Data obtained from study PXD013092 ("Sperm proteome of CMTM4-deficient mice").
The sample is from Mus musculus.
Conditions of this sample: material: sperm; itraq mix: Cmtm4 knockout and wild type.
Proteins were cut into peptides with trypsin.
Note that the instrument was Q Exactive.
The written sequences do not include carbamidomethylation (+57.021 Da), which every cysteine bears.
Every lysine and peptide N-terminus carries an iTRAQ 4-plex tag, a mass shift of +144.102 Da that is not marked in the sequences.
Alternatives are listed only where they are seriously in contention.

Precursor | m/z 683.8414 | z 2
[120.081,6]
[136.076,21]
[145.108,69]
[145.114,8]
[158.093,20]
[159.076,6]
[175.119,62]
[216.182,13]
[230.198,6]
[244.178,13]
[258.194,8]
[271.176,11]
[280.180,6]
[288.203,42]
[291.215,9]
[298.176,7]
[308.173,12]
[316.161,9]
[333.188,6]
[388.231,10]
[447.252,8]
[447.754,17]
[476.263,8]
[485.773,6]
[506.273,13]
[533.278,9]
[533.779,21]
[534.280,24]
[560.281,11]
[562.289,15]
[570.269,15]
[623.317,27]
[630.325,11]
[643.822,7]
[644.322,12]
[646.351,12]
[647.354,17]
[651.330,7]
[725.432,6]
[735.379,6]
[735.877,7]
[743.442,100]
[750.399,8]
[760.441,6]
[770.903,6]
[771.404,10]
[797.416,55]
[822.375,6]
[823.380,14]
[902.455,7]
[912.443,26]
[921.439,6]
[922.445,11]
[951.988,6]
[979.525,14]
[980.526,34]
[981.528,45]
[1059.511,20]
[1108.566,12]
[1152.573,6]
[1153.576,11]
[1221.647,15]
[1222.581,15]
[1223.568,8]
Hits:
* YFN[+0.9840]SYTLTGR | confident
Mods: deamidation on N3
Chemical formula: C60[13C]3H91N14[15N]O19
Cleavages seen: 5 of 9
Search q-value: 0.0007
Protein's organism: Mus musculus
Precursor neutral mass: 1365.668 Da
Peak labels: 175.119 is y1; 333.188 is y3; 797.416 is y7; 912.443 is y8; 1059.511 is y9; 308.173 is b1; 570.269 is b3; 158.093 is y1-NH3; 316.161 is y3-NH3; 280.180 is a1; 120.081 is immonium F; 136.076 is immonium Y; 145.108 is cleaved tag